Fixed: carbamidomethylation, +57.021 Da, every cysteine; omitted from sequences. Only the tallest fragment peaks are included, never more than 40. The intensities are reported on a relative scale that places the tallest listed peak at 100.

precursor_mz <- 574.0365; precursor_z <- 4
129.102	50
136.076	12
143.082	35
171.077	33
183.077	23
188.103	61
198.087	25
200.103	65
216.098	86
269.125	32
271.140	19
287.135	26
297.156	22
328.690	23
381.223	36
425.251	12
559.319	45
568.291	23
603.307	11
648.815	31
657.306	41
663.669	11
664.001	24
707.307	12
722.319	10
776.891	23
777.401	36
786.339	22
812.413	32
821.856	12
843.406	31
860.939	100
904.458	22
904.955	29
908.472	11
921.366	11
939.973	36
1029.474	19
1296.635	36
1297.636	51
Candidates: {"NTAQASPAGAKPGIADSVM[+15.9949]EPHK": 0.99}
Mods: oxidation on M19; Chemical formula: C96H157N29O34S; Calculated mass: 2292.1168 Da; Matched intensity: 72%; Stretches of unproven order: N1-T2, G9-K11, P12-I14, A15-D16, S17-V18, M19-E20, P21-K23
Annotation: 860.94: y17++, 216.10: b2, 200.10: int. AQ, 188.10: a2, 1297.64: y12 isotope, 129.10: y1-H2O, 657.31: y5, 381.22: y3, 939.97: y19++, 1296.64: y12, 812.41: y16++, 269.13: b3-H2O, 843.41: y7, 648.82: y12++, 904.96: y18++ isotope, 287.14: b3, 198.09: b2-H2O, 776.89: y15++, 297.16: int. PAGA, 904.46: y18++, 271.14: int. AQA, 1029.47: y9, 425.25: int. PAGAK, 603.31: y18+++

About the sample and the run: Sample species: Homo sapiens. The protease here was trypsin. Precursors were fragmented using HCD.